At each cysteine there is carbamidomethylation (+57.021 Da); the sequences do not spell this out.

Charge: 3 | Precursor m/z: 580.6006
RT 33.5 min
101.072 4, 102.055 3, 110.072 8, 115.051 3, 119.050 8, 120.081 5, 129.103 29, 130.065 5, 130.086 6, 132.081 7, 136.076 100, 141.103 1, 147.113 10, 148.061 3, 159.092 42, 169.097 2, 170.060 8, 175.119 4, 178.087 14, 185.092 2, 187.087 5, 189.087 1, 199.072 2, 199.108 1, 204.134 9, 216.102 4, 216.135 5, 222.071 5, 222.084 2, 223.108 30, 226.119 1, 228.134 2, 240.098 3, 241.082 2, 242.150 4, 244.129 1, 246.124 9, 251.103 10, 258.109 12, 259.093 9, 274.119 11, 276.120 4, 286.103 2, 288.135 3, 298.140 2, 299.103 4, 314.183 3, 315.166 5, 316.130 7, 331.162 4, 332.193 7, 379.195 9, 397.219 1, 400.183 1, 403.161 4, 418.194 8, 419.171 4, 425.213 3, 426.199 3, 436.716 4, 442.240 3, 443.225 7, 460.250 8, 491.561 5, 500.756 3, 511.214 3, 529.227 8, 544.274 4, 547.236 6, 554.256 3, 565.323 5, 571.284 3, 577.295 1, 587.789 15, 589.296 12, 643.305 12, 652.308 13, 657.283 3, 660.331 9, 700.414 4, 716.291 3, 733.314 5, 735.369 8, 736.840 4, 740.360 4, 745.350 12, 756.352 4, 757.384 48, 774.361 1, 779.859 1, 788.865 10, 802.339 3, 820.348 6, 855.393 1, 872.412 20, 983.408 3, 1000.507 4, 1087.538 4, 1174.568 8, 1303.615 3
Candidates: {"YSWESSKDPAEQQGK": "very high, 99%"}
Elemental formula: C75H110N20O28; Precursor error: +0.1 ppm; Protein match: Eukaryotic translation initiation factor 4 gamma 1 (EIF4G1, Q04637); Protein positions: 1561-1575; Order not shown by the fragments: none
What each peak is:
mz,ion
147.113,y(1)
204.134,y(2)
332.193,y(3)
460.250,y(4)
589.296,y(5)
660.331,y(6)
757.384,y(7)
379.195,y(7)^2
872.412,y(8)
1000.507,y(9)
500.756,y(9)^2
1087.538,y(10)
544.274,y(10)^2
1174.568,y(11)
587.789,y(11)^2
1303.615,y(12)
652.308,y(12)^2
745.350,y(13)^2
788.865,y(14)^2
251.103,b(2)
983.408,b(8)
129.103,y(1)-H2O
130.086,y(1)-NH3
314.183,y(3)-H2O
315.166,y(3)-NH3
442.240,y(4)-H2O
443.225,y(4)-NH3
571.284,y(5)-H2O
643.305,y(6)-NH3
740.360,y(7)-NH3
736.840,y(13)-NH3^2
779.859,y(14)-H2O^2
419.171,b(3)-H2O
223.108,a(2)
141.103,int PA-CO
169.097,int PA
216.135,int SK
240.098,int EQ-H2O
244.129,int KD
246.124,int SW-CO
258.109,int EQ
274.119,int SW
288.135,int WE-CO
298.140,int PAE
316.130,int WE
331.162,int SKD
403.161,int SWE
418.194,int SSKD
426.199,int PAEQ
554.256,int PAEQQ
101.072,Imm-Q
102.055,Imm-E
136.076,Imm-Y
159.092,Imm-W

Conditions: Biological source: Homo sapiens. Fragmentation was done with HCD.